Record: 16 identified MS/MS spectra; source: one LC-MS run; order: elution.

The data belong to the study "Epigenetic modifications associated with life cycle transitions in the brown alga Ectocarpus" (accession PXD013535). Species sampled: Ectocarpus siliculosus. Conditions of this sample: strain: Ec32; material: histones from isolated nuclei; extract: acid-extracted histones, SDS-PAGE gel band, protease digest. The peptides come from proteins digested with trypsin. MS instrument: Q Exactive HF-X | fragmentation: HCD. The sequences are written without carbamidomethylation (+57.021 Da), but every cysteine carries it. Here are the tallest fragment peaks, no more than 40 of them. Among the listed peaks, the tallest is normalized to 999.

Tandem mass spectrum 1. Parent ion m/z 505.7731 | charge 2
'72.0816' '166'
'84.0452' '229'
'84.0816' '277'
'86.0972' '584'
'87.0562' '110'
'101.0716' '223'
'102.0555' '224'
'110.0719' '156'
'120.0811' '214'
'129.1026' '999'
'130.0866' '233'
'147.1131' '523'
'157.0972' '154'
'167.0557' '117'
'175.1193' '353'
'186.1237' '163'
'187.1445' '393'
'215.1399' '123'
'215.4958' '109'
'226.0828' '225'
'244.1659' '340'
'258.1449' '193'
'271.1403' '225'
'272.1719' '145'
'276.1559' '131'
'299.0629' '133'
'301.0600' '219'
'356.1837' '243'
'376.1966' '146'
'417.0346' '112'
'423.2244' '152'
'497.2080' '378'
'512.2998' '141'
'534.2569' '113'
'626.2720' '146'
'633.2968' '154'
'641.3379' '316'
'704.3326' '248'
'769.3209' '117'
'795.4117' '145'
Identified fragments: {"175.1193": "y(1) +R", "512.2998": "y(4) +VTH", "641.3379": "y(5) +E", "157.0972": "b(2) +GV", "271.1403": "b(3) +N", "129.1026": "a(2)", "72.0816": "imm V", "84.0452": "imm E-H2O", "87.0562": "imm N", "102.0555": "imm E", "110.0719": "imm H"}
Shortlist:
1. GVNVEVTHR	99%
Probable second peptide in the scan: LTHCNIAAEGASNR [z=3] - b(2) 215.1399, y(3) 376.1966, b(5) 626.2720, y(6) 633.2968, y(7) 704.3326

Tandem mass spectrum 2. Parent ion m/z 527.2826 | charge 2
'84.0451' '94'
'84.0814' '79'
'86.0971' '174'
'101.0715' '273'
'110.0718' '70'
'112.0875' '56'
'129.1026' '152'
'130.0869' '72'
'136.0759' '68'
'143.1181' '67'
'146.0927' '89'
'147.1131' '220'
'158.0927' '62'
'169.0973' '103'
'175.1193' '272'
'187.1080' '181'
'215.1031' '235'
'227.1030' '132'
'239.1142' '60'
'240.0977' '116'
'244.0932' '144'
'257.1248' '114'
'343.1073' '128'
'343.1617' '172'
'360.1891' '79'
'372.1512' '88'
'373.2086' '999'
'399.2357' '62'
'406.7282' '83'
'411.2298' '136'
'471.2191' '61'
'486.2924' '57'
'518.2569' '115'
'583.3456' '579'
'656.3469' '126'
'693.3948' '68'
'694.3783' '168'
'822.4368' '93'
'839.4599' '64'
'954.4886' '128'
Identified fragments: {"147.1131": "y(1) +K", "373.2086": "y(3) +PE", "486.2924": "y(4) +L", "583.3456": "y(5) +P", "839.4599": "y(7) +QQ", "954.4886": "y(8) +D", "215.1031": "b(2) +VD", "343.1617": "b(3) +Q", "471.2191": "b(4) +Q", "129.1026": "y(1)-H2O", "130.0869": "y(1)-NH3", "693.3948": "y(6)-H2O", "694.3783": "y(6)-NH3", "822.4368": "y(7)-NH3", "411.2298": "y(7)-H2O 2+", "187.1080": "a(2)", "227.1030": "int. PE", "244.0932": "int. DQ", "257.1248": "int. QQ", "372.1512": "int. DQQ", "84.0451": "imm E-H2O", "84.0814": "imm K-NH3", "86.0971": "imm L/I", "101.0715": "imm Q"}
Shortlist:
1. VDQQPLPEK	99%

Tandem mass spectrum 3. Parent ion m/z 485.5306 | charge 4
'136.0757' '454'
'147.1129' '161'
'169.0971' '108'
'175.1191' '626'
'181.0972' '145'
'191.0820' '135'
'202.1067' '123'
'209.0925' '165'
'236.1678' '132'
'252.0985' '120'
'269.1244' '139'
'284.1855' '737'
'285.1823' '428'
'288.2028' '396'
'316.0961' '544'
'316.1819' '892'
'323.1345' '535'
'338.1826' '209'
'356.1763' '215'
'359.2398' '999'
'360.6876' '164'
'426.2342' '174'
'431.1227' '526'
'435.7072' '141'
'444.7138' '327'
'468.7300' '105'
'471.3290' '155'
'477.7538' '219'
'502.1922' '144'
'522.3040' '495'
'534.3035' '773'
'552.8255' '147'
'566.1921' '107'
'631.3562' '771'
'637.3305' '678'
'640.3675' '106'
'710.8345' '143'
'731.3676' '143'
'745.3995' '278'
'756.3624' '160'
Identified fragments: {"147.1129": "y(1) +K", "640.3675": "y(6)", "552.8255": "y(11) 2+", "426.2342": "b(4)", "522.3040": "b(17) 3+"}
Shortlist:
1. KAPEPVAAAPAPAKPAPVEK	90%

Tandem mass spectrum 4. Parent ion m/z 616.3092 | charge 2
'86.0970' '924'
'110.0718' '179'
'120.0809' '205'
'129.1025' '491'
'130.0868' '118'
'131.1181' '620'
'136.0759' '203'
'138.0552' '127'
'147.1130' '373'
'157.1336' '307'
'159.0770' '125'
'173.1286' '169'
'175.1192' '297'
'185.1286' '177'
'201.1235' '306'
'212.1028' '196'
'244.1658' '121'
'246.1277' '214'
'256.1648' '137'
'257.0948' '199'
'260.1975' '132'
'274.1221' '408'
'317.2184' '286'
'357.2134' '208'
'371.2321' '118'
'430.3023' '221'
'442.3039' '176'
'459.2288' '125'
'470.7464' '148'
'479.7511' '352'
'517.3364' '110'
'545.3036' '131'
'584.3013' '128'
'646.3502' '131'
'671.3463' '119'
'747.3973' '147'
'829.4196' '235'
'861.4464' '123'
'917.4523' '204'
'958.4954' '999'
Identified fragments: {"175.1192": "y(1) +R", "545.3036": "y(5)", "646.3502": "y(6) +T", "747.3973": "y(7) +T", "861.4464": "y(8) +N", "958.4954": "y(9) +P", "479.7511": "y(9) 2+", "274.1221": "b(2) +LC", "470.7464": "y(9)-H2O 2+", "246.1277": "a(2)", "86.0970": "imm L/I"}
Shortlist:
1. LCPNTTGAELR	99%

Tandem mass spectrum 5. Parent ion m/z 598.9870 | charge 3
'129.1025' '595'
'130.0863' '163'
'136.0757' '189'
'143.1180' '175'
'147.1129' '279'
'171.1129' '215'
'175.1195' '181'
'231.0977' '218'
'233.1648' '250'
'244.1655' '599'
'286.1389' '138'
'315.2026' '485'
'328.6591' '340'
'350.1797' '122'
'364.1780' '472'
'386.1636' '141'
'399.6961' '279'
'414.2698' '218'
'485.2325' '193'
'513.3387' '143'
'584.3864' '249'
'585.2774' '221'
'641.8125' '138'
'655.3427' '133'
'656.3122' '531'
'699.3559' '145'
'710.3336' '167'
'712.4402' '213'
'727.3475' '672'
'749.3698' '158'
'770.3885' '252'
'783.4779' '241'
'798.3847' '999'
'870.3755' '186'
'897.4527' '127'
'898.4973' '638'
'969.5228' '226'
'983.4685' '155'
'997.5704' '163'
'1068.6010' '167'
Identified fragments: {"147.1129": "y(1) +K", "244.1655": "y(2) +P", "315.2026": "y(3) +A", "414.2698": "y(4) +V", "513.3387": "y(5) +V", "712.4402": "y(7) +QA", "783.4779": "y(8) +A", "898.4973": "y(9) +D", "997.5704": "y(10) +V", "1068.6010": "y(11) +A", "585.2774": "b(6)", "656.3122": "b(7) +A", "328.6591": "b(7) 2+", "727.3475": "b(8) +A", "364.1780": "b(8) 2+", "798.3847": "b(9) +A", "399.6961": "b(9) 2+", "897.4527": "b(10) +V", "641.8125": "b(14) 2+", "129.1025": "y(1)-H2O", "130.0863": "y(1)-NH3", "699.3559": "a(8)", "770.3885": "a(9)", "143.1180": "int. AV-CO", "171.1129": "int. AV", "286.1389": "int. AVD"}
Shortlist:
1. QRGGGEAAAVDAQAVVAPK	99%

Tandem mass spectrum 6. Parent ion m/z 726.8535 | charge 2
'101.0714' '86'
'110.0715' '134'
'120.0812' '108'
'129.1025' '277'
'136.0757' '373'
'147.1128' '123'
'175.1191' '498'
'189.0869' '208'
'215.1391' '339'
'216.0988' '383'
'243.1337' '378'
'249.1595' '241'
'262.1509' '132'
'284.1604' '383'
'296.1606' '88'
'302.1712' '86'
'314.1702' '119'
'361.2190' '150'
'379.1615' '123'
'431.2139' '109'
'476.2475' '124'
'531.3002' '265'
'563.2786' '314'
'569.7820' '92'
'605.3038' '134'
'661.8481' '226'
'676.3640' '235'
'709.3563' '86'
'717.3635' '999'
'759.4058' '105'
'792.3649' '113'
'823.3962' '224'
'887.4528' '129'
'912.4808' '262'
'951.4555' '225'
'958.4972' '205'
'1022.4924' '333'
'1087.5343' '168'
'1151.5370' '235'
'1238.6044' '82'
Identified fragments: {"175.1191": "y(1) +R", "262.1509": "y(2) +S", "361.2190": "y(3) +V", "476.2475": "y(4) +D", "563.2786": "y(5) +S", "676.3640": "y(6) +L", "823.3962": "y(7) +M(ox)", "951.4555": "y(8) +Q", "1022.4924": "y(9) +A", "1151.5370": "y(10) +E", "189.0869": "b(2) +ST", "302.1712": "b(3) +I", "431.2139": "b(4) +E", "887.4528": "y(8)-CH4SO", "958.4972": "y(9)-CH4SO", "1087.5343": "y(10)-CH4SO", "284.1604": "b(3)-H2O", "296.1606": "int. IEA-H2O", "314.1702": "int. IEA", "101.0714": "imm Q"}
Shortlist:
1. STIEAQM(ox)LSDVSR	99%

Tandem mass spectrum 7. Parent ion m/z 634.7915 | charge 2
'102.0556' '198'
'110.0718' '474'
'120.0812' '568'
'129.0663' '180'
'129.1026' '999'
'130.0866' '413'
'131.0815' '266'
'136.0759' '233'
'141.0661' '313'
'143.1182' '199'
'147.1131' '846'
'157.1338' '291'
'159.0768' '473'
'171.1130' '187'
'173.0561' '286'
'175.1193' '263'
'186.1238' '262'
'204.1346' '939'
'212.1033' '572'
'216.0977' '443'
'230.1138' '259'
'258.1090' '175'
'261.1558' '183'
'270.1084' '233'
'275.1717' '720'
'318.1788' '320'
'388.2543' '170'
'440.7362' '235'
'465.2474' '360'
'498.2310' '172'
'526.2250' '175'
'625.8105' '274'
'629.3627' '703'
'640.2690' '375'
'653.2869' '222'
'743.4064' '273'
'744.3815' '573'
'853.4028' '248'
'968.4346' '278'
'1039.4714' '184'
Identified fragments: {"175.1193": "y(1) +R", "653.2869": "y(5)", "853.4028": "y(7) +SL", "968.4346": "y(8) +D", "1039.4714": "y(9) +A", "159.0768": "b(2) +AS", "230.1138": "b(3) +A", "141.0661": "b(2)-H2O", "212.1033": "b(3)-H2O", "131.0815": "a(2)", "258.1090": "int. AAD", "102.0556": "imm E", "136.0759": "imm Y"}
Shortlist:
1. ASAADSLEDYAR	99%

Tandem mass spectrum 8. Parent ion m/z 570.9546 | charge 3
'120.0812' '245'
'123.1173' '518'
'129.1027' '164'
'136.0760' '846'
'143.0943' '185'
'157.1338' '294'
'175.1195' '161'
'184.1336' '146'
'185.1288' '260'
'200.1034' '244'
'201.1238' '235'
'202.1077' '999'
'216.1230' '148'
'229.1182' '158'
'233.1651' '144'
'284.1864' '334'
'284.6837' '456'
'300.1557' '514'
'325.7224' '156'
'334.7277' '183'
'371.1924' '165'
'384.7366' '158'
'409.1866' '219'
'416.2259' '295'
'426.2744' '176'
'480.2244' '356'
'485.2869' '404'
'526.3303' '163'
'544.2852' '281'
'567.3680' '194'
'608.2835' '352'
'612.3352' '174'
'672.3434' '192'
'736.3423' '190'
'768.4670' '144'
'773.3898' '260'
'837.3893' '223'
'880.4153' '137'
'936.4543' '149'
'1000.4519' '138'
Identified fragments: {"175.1195": "y(1) +R", "409.1866": "y(3) +SM(ox)", "480.2244": "y(4) +A", "608.2835": "y(5) +Q", "736.3423": "y(6) +Q", "837.3893": "y(7) +T", "1000.4519": "y(8) +Y", "185.1288": "b(2) +IA", "300.1557": "b(3) +D", "612.3352": "b(6) +IAQ", "416.2259": "y(4)-CH4SO", "544.2852": "y(5)-CH4SO", "672.3434": "y(6)-CH4SO", "773.3898": "y(7)-CH4SO", "936.4543": "y(8)-CH4SO", "157.1338": "a(2)", "371.1924": "int. ADIA", "136.0760": "imm Y"}
Shortlist:
1. IADIAQVYTQQASM(ox)R	99%

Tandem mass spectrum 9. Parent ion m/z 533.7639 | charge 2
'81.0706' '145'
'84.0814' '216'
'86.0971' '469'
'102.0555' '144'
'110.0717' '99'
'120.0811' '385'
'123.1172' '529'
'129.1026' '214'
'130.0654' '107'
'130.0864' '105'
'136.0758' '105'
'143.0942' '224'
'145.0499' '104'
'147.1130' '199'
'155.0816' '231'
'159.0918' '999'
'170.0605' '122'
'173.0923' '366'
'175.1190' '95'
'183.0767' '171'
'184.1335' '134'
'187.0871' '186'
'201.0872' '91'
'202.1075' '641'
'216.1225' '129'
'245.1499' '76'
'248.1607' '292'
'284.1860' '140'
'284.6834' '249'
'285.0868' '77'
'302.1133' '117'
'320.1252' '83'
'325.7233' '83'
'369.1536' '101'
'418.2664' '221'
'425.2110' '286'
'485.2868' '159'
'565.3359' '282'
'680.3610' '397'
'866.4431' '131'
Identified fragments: {"147.1130": "y(1) +K", "248.1607": "y(2) +T", "418.2664": "y(4) +GL", "565.3359": "y(5) +F", "680.3610": "y(6) +D", "866.4431": "y(7) +W", "201.0872": "b(2) +EA", "129.1026": "y(1)-H2O", "130.0864": "y(1)-NH3", "425.2110": "y(7)-NH3 2+", "183.0767": "b(2)-H2O", "369.1536": "b(3)-H2O", "102.0555": "a(1)", "173.0923": "a(2)", "302.1133": "int. WD", "320.1252": "int. DFG", "84.0814": "imm K-NH3", "86.0971": "imm L/I", "120.0811": "imm F", "159.0918": "imm W"}
Shortlist:
1. EAWDFGLTK	99%

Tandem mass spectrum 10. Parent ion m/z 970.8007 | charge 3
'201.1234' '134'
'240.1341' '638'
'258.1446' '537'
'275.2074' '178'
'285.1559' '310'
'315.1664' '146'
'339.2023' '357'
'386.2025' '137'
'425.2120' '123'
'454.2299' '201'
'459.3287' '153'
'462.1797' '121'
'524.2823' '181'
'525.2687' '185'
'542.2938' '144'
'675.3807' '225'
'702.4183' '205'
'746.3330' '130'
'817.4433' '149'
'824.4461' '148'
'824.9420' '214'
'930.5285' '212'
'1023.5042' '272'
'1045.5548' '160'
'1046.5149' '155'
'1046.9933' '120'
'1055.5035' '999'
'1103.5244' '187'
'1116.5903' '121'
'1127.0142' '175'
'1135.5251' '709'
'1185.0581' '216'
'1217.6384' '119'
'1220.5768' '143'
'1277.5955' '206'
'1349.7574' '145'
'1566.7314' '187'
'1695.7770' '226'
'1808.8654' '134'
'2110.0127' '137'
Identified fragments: {"275.2074": "y(2) +KK", "459.3287": "y(4) +AI", "702.4183": "y(6) +QD", "817.4433": "y(7) +D", "930.5285": "y(8) +L", "1045.5548": "y(9) +D", "1116.5903": "y(10) +A", "1217.6384": "y(11) +T", "1566.7314": "y(14) +SDM(ox)", "1695.7770": "y(15) +E", "1808.8654": "y(16) +I", "2110.0127": "y(19) +PGF", "1055.5035": "y(19) 2+", "1135.5251": "y(20) 2+ +C", "1185.0581": "y(21) 2+ +V", "1220.5768": "y(22) 2+ +A", "1277.5955": "y(23) 2+ +N", "258.1446": "b(3) +GVT", "542.2938": "b(6) +VNA", "1023.5042": "y(19)-CH4SO 2+", "1046.5149": "y(19)-H2O 2+", "1046.9933": "y(19)-NH3 2+", "1103.5244": "y(20)-CH4SO 2+", "1127.0142": "y(20)-NH3 2+", "240.1341": "b(3)-H2O", "339.2023": "b(4)-H2O", "454.2299": "b(5)-NH3", "524.2823": "b(6)-H2O", "525.2687": "b(6)-NH3", "201.1234": "int. VT", "285.1559": "int. VNA", "315.1664": "int. TVN", "386.2025": "int. TVNA", "462.1797": "int. CPGF"}
Shortlist:
1. GVTVNAVCPGFIESDM(ox)TADLDQDAIKK	99%

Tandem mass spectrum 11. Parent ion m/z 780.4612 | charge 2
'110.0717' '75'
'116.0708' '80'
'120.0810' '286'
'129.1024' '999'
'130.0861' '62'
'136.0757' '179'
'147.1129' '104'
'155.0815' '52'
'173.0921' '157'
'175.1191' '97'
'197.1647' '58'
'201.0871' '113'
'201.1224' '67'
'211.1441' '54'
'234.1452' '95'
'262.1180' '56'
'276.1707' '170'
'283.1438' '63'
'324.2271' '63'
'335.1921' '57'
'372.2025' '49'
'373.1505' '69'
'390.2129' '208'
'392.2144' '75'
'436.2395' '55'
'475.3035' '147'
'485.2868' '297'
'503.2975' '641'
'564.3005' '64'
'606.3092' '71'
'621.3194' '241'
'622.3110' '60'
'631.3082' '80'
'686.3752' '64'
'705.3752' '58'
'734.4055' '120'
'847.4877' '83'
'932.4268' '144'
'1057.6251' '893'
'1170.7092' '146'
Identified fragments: {"147.1129": "y(1) +K", "234.1452": "y(2) +S", "335.1921": "y(3) +T", "436.2395": "y(4) +T", "564.3005": "y(6) +GA", "621.3194": "y(7) +G", "734.4055": "y(8) +I", "847.4877": "y(9) +L", "1057.6251": "y(11) +PL", "1170.7092": "y(12) +L", "262.1180": "b(3) +GGF", "390.2129": "b(4) +K", "503.2975": "b(5) +L", "129.1024": "y(1)-H2O", "130.0861": "y(1)-NH3", "372.2025": "b(4)-H2O", "485.2868": "b(5)-H2O", "475.3035": "a(5)", "155.0815": "int. AT-H2O", "173.0921": "int. AT", "211.1441": "int. LP", "276.1707": "int. FK", "324.2271": "int. LPL", "120.0810": "imm F"}
Shortlist:
1. GGFKLPLLIGGATTSK	99%

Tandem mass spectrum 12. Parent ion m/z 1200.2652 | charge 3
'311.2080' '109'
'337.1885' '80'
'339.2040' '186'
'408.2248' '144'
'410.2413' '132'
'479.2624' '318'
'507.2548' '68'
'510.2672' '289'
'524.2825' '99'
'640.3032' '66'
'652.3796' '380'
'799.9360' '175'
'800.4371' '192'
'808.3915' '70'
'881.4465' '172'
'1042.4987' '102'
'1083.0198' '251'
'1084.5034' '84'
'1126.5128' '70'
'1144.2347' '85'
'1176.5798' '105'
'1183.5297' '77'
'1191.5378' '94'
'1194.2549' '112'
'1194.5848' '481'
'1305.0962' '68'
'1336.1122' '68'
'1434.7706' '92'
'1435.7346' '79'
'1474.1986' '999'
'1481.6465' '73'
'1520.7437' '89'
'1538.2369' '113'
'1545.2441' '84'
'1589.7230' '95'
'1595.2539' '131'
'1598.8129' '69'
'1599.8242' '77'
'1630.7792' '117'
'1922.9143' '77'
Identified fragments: {"510.2672": "y(4)", "808.3915": "y(13) 2+", "1083.0198": "y(18) 2+", "1305.0962": "y(22) 2+", "1474.1986": "y(25) 2+ +PIQ", "1538.2369": "y(26) 2+ +K", "1595.2539": "y(27) 2+ +N", "1630.7792": "y(28) 2+ +A", "1144.2347": "y(30) 3+ +GL", "1176.5798": "y(31) 3+ +P", "339.2040": "b(4)", "410.2413": "b(5) +A", "524.2825": "b(6) +N", "652.3796": "b(7) +K", "1434.7706": "b(14)", "1545.2441": "b(28) 2+", "640.3032": "y(11)-NH3 2+", "507.2548": "b(6)-NH3", "311.2080": "a(4)", "1194.2549": "parent-H2O 3+", "1194.5848": "parent-NH3 3+"}
Shortlist:
1. APGLANKPIQSELDLSYGERYPSLYNPDAYTR	90%

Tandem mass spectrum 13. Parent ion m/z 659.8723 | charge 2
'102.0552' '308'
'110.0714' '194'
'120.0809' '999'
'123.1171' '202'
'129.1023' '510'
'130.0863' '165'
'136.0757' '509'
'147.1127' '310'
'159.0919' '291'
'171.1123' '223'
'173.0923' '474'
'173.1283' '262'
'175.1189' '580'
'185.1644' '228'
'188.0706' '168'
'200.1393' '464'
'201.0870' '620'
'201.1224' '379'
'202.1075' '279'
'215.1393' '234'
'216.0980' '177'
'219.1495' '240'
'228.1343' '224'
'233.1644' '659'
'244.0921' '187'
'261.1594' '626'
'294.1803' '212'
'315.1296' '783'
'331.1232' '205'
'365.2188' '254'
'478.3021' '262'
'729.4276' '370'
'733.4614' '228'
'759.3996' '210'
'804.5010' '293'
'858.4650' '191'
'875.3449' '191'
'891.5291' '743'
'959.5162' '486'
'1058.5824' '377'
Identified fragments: {"147.1127": "y(1) +K", "294.1803": "y(2) +F", "365.2188": "y(3) +A", "478.3021": "y(4) +L", "733.4614": "y(7) +AAI", "804.5010": "y(8) +A", "891.5291": "y(9) +S", "201.0870": "b(2) +AE", "315.1296": "b(3) +N", "129.1023": "y(1)-H2O", "130.0863": "y(1)-NH3", "173.0923": "a(2)", "102.0552": "imm E", "120.0809": "imm F"}
Shortlist:
1. AENLSAAAILAFK	99%
Probable second peptide in the scan: IFVTELEQAIR [z=2] - y(1) 175.1189, b(2) 261.1594, y(6) 729.4276, y(7) 858.4650, y(8) 959.5162, y(9) 1058.5824

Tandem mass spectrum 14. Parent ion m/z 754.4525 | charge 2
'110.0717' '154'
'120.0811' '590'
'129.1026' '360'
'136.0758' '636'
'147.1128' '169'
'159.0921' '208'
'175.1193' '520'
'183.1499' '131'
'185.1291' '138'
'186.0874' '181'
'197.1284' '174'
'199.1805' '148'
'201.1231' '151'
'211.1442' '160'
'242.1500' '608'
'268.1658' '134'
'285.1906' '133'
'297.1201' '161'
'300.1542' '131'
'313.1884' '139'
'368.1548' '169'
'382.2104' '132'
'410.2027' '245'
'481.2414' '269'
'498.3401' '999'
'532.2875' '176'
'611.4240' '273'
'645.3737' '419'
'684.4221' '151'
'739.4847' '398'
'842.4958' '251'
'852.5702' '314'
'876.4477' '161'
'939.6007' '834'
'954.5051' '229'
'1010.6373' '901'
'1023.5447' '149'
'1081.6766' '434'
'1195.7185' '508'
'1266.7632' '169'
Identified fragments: {"175.1193": "y(1) +R", "498.3401": "y(4) +PLL", "611.4240": "y(5) +L", "739.4847": "y(6) +Q", "852.5702": "y(7) +L", "939.6007": "y(8) +S", "1010.6373": "y(9) +A", "1081.6766": "y(10) +A", "1195.7185": "y(11) +N", "1266.7632": "y(12) +A", "242.1500": "b(3) +GAL", "313.1884": "b(4) +A", "410.2027": "b(5)-NH3", "481.2414": "b(6)-NH3", "285.1906": "a(4)", "183.1499": "int. LP-CO", "185.1291": "int. AL", "186.0874": "int. AN", "201.1231": "int. SL", "211.1442": "int. LP"}
Shortlist:
1. GALANAASLQLPLLR	99%

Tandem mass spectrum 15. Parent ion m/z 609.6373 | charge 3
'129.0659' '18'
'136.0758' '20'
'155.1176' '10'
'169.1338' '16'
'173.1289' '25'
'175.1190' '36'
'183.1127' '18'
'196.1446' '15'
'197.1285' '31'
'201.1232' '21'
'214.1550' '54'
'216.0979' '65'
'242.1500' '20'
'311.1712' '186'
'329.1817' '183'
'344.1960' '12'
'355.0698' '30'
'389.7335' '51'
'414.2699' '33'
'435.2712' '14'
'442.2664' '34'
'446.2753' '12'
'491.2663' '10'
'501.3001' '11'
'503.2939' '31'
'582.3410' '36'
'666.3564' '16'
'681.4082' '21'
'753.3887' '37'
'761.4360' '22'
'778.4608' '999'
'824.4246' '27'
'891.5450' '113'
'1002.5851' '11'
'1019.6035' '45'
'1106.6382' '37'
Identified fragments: {"175.1190": "y(1) +R", "446.2753": "y(4) +SLA", "503.2939": "y(5) +G", "666.3564": "y(6) +Y", "753.3887": "y(7) +S", "824.4246": "y(8) +A", "136.0758": "imm Y"}
Shortlist:
1. DGVM(ox)LAADTLASYGSLAR	90%

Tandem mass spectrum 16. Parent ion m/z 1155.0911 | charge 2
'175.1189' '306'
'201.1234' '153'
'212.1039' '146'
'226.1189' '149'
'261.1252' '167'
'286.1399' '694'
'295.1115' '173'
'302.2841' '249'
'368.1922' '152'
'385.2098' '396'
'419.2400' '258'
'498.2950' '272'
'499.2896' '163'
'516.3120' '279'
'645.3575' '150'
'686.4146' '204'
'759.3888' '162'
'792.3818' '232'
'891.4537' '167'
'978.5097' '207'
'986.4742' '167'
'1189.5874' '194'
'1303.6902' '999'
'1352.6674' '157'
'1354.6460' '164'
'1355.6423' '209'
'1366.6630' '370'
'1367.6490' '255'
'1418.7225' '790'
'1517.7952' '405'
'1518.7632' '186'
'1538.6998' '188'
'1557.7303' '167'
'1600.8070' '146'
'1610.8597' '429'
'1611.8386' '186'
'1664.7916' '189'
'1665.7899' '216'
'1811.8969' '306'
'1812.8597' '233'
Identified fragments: {"516.3120": "y(4)", "686.4146": "y(6) +AV", "978.5097": "y(8) +EY", "1303.6902": "y(11) +PID", "1418.7225": "y(12) +D", "1517.7952": "y(13) +V", "759.3888": "y(13) 2+", "1664.7916": "y(14) +M(ox)", "1811.8969": "y(15) +F", "286.1399": "b(3) +GVE", "385.2098": "b(4) +V", "498.2950": "b(5) +L", "645.3575": "b(6) +F", "792.3818": "b(7) +M(ox)", "891.4537": "b(8) +V", "499.2896": "y(4)-NH3", "1189.5874": "y(10)-NH3", "1600.8070": "y(14)-CH4SO", "295.1115": "int. FM(ox)", "1665.7899": "y(14) isotope"}
Shortlist:
1. GVEVLFM(ox)VDPIDEYAVQQLK	99%